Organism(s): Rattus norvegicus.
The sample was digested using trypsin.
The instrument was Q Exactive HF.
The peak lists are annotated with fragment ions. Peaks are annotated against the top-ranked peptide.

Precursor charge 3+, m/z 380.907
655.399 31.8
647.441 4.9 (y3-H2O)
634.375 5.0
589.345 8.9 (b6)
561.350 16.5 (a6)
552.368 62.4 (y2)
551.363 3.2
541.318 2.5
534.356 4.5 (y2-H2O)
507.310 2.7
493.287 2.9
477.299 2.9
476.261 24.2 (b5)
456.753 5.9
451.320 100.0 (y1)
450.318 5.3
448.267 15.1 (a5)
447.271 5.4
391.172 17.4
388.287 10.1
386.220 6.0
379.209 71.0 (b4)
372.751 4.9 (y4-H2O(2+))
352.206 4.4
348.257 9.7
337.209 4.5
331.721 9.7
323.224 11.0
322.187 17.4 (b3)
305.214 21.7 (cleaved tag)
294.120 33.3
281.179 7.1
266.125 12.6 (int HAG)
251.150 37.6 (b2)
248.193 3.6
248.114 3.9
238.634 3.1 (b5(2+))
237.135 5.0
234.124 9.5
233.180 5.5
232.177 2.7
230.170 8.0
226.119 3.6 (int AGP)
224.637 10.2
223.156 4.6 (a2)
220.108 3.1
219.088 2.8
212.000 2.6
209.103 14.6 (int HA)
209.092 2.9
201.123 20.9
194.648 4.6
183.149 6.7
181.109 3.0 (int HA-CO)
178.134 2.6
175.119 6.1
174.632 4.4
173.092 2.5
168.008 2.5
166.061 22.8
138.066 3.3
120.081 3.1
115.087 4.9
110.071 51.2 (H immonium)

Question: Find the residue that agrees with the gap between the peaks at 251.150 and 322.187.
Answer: Here the gap is 71.037, a match for alanine (A) with its residue mass of 71.037.

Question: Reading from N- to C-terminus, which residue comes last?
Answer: Lysine [K].

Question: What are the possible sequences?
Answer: IHAGPITK(+304.21)
Match confidence: 0.99